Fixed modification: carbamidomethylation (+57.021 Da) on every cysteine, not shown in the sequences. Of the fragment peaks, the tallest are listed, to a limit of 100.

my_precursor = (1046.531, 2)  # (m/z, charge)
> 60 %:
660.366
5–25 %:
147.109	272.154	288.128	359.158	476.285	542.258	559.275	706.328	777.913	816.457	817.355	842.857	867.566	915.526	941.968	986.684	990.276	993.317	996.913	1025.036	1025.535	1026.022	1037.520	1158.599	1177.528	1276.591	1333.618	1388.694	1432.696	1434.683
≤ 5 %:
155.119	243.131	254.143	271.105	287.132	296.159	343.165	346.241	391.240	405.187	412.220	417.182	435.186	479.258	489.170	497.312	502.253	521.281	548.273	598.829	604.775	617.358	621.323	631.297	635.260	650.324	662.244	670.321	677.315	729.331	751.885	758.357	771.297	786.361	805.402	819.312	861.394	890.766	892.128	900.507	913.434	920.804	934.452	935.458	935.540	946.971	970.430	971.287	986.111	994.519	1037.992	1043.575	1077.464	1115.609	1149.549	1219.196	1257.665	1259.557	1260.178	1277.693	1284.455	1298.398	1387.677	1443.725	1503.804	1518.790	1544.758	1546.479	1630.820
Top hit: LSAFETGEVDQVGVPSSK[+43.0058]AK
Conf.: favoured
Competing matches: none
Observed mass: 2091.047 Da
Annotated peaks:
147.109	y1
254.143	b3-18
272.154	b3
435.186	internal SAFE
476.285	y4
548.273	b5
631.297	b6-18
660.366	y6
706.328	b7
816.457	y8
817.355	b8-18
915.526	y9
934.452	b9
1037.520	precursor-18(2+)
1037.992	precursor-17(2+)
1043.575	y10
1158.599	y11
1177.528	b11
1257.665	y12
1259.557	b12-17
1276.591	b12
1333.618	b13
1432.696	b14
1443.725	y14
1544.758	y15

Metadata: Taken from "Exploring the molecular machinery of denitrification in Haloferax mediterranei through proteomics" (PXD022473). The analysed material came from Haloferax mediterranei ATCC 33500. The study characterises the membrane proteome of the haloarchaeon Haloferax mediterranei grown anaerobically with nitrate (denitrifying conditions). Membranes were solubilised with Triton X-100 into micelles, which were enriched for denitrification enzymes by two anion-exchange chromatography steps, and the crude extract and eluates were analysed by LC-MS/MS. Sample conditions: strain: R-4 (ATCC 33500); material: membrane fraction (detergent micelles); genotype: wild type; treatment: anaerobic with 50 mM nitrate (denitrifying); time: 6 days anaerobic incubation; medium: 20% salt water with 0.5% yeast extract; extract: Triton X-100 solubilised membrane proteins; method: reversed-phase peptide LC, positive ESI QTOF, Auto MS/MS. The proteins were cleaved with trypsin. The spectra were recorded with CID fragmentation.